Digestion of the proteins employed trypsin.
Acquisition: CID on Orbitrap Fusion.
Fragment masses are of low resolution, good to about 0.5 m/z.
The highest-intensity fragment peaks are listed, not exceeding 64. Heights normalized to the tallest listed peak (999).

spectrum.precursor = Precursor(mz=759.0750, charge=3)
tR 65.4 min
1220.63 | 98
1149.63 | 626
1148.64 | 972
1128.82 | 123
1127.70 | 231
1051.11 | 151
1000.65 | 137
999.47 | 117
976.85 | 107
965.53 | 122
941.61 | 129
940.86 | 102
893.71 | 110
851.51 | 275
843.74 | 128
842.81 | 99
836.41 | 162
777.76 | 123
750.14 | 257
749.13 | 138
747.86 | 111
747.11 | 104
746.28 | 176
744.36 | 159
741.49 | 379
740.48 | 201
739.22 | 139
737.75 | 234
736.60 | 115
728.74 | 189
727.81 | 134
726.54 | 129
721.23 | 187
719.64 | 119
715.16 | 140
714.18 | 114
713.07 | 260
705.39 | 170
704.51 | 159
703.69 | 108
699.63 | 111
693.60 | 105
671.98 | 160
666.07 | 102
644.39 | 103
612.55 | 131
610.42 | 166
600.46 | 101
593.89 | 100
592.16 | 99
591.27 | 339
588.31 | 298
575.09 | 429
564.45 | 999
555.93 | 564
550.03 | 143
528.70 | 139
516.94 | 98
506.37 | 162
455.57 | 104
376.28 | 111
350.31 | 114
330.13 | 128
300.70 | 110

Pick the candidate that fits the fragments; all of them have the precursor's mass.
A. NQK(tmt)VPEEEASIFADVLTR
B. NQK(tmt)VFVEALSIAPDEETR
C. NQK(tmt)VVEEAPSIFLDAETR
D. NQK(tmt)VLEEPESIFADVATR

The peptide is NQK(tmt)VVEEAPSIFLDAETR (C).

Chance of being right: 99%
Labelled peaks:
| m/z | ion |
|---|---|
| 564.45 | b8²⁺ |
| 1148.64 | y10 |
| 1149.63 | y10 iso1 |
| 575.09 | y10²⁺ |
| 591.27 | y5 |
| 851.51 | y7 |
| 713.07 | b11²⁺ |
| 1127.70 | b8 |
| 610.42 | y11²⁺ |
| 1051.11 | b17²⁺ |
| 1000.65 | b16²⁺ |
| 1128.82 | b8 iso1 |
| 350.31 | b4²⁺ |
| 699.63 | b4 |
| 300.70 | b3²⁺ |
| 600.46 | b3 |
| 592.16 | y5 iso1 |